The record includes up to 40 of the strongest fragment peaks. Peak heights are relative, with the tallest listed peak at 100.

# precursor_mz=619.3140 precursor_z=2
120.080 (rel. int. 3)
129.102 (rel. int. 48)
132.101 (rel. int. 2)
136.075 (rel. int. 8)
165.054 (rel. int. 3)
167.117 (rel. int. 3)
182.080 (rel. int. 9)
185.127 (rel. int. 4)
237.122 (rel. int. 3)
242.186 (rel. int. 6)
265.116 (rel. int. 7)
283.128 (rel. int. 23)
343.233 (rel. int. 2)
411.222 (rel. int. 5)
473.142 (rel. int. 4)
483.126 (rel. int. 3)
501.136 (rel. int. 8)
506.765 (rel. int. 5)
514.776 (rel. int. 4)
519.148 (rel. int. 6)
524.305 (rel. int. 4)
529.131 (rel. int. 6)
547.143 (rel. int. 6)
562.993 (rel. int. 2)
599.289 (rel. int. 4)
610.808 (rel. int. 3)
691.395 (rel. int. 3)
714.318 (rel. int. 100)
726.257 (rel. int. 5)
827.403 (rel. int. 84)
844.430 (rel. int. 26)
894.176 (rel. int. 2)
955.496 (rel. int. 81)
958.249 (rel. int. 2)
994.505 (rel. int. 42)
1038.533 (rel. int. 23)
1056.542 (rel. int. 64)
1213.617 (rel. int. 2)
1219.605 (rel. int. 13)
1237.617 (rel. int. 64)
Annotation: y1 at 182.080; y2 at 283.128; y3 at 411.222; y4 at 524.305; b5 at 599.289; b6 at 714.318; b7 at 827.403; b8 at 955.496; b9 at 1056.542; y2-H2O at 265.116; b9-H2O at 1038.533; precursor at 1237.617; internal LK at 242.186; internal LKT at 343.233; imm(F) at 120.080; imm(Y) at 136.075
Ranked matches:
1) [Gln->pyro-Glu]-QPRSFDLKTY, firm, 99%
Modified residues: cyclisation to pyroglutamate on the N-terminus
Formula: C57H84N14O17
Precursor mass error: -0.4 ppm
Bond coverage: 5 of 9
Measured neutral mass: 1236.613 Da

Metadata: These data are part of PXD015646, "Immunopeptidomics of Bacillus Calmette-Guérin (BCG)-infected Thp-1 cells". Sample details: organism: Homo sapiens infected with Mycobacterium bovis BCG; strain: THP-1; material: macrophage-like cells (PMA-differentiated); treatment: infection with BCG-GFP; extract: HLA class I-bound peptides (W6/32 immunoprecipitation); fraction: pooled odd HPLC fractions. Digestion: none; peptides measured without protease treatment. Which instrument? Orbitrap Fusion Lumos.